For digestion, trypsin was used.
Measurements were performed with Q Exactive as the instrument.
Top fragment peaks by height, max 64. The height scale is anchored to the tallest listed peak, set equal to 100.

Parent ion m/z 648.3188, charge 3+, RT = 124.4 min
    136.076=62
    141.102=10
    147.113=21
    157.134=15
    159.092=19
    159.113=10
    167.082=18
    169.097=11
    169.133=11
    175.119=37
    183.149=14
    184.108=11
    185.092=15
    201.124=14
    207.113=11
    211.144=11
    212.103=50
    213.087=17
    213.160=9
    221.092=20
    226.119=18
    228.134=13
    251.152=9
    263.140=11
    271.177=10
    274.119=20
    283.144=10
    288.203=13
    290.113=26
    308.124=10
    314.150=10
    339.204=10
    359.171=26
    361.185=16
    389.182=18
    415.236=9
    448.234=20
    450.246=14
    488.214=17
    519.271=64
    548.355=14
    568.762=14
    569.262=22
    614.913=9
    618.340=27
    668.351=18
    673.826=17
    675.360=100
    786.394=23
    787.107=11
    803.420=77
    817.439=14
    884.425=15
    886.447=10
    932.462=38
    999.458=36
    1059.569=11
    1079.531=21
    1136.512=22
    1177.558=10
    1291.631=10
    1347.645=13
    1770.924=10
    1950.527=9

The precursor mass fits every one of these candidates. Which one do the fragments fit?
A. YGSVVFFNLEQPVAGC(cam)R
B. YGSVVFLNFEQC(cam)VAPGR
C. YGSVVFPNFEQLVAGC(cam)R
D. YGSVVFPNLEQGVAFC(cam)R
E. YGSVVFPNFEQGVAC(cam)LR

E. b and y ion matches: 3 for A, 4 for B, 7 for C, 5 for D and 11 for E.

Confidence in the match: secure, 99%
Peak assignments: 136.076 (imm(Y)), 175.119 (y1), 184.108 (int(PN-CO)), 212.103 (int(PN)), 221.092 (b2), 228.134 (int(GVA)), 271.177 (y2-NH3), 274.119 (int(C(cam)L)), 288.203 (y2), 290.113 (b3-H2O), 308.124 (b3), 359.171 (int(FPN)), 389.182 (b4-H2O), 448.234 (y3), 488.214 (int(PNFE)), 519.271 (y4), 618.340 (y5), 675.360 (y6), 786.394 (y7-NH3), 803.420 (y7), 932.462 (y8), 1079.531 (y9)